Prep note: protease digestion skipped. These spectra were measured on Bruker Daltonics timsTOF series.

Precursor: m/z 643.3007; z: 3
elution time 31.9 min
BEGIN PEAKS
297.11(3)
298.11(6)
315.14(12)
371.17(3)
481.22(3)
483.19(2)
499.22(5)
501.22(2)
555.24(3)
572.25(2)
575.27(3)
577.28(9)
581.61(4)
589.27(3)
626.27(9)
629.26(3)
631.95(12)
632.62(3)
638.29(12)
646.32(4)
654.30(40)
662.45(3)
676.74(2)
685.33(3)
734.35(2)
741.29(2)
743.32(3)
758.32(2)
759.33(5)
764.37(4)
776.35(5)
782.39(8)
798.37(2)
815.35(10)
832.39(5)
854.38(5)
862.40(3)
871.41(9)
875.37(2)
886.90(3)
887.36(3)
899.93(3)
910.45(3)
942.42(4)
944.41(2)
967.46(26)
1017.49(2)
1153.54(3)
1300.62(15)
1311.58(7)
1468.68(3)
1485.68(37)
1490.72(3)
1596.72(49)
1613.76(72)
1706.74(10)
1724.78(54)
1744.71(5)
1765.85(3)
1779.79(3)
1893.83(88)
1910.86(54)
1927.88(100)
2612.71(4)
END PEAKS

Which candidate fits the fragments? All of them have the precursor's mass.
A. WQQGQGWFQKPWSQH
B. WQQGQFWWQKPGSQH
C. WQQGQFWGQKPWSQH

C.

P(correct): 99%
Peaks accounted for:
1927.88  precursor
1613.76  y13
1724.78  y14-NH3
1596.72  y13-NH3
654.30  y5
1485.68  y12
967.46  y8
1300.62  y10
315.14  b2
577.28  y9++
871.41  y14++
782.39  y6
298.11  b2-NH3
499.22  internal PWSQ
764.37  y6-H2O
886.90  b14++
1153.54  y9
910.45  y7
1468.68  y12-NH3
862.40  y14-H2O++
371.17  y3
758.32  b6-NH3
734.35  y12-H2O++
798.37  y13-H2O++
944.41  b7-NH3
483.19  b4-NH3